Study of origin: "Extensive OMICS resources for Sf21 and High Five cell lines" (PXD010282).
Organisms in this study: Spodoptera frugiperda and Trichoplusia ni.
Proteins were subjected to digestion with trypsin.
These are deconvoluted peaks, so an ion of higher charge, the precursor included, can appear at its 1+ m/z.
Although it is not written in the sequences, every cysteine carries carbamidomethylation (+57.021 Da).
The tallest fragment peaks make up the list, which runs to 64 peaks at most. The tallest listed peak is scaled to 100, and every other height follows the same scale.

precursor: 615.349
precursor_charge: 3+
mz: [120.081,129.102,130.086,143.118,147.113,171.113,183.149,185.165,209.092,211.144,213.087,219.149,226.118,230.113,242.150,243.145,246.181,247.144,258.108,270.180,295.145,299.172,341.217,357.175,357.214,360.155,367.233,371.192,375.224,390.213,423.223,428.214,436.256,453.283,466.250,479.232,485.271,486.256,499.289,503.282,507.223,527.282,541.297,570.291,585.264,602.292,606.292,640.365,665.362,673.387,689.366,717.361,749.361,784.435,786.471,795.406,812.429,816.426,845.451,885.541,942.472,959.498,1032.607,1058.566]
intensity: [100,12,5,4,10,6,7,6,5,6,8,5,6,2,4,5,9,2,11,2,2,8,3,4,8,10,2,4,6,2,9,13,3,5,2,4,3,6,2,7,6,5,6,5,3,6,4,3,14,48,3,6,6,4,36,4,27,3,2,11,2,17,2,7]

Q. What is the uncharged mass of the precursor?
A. In daltons, 1843.025, from (m/z − 1.00728) × 3.

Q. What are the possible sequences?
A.
- NKPLPDFFVIGLQEVK (secure)

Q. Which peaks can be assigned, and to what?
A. [(147.113, "y1"), (246.181, "y2"), (375.224, "y3"), (503.282, "y4"), (673.387, "y6"), (786.471, "y7"), (885.541, "y8"), (1032.607, "y9"), (243.145, "b2"), (453.283, "b4"), (665.362, "b6"), (812.429, "b7"), (959.498, "b8"), (1058.566, "b9"), (129.102, "y1-18"), (130.086, "y1-17"), (357.214, "y3-18"), (485.271, "y4-18"), (486.256, "y4-17"), (226.118, "b2-17"), (436.256, "b4-17"), (795.406, "b7-17"), (942.472, "b8-17"), (784.435, "a7"), (143.118, "internal IG-28"), (171.113, "internal IG"), (183.149, "internal PL-28"), (211.144, "internal PL"), (213.087, "internal PD"), (219.149, "internal FV-28"), (230.113, "internal QE-28"), (242.150, "internal LQ"), (247.144, "internal FV"), (258.108, "internal QE"), (270.180, "internal VIG"), (295.145, "internal FF"), (299.172, "internal GLQ"), (357.175, "internal QEV"), (360.155, "internal PDF"), (371.192, "internal LQE"), (423.223, "internal PLPD"), (428.214, "internal GLQE"), (507.223, "internal PDFF"), (570.291, "internal PLPDF"), (606.292, "internal PDFFV"), (717.361, "internal PLPDFF"), (120.081, "immonium F")]

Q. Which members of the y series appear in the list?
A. y1, y2, y3, y4, y6, y7, y8 and y9.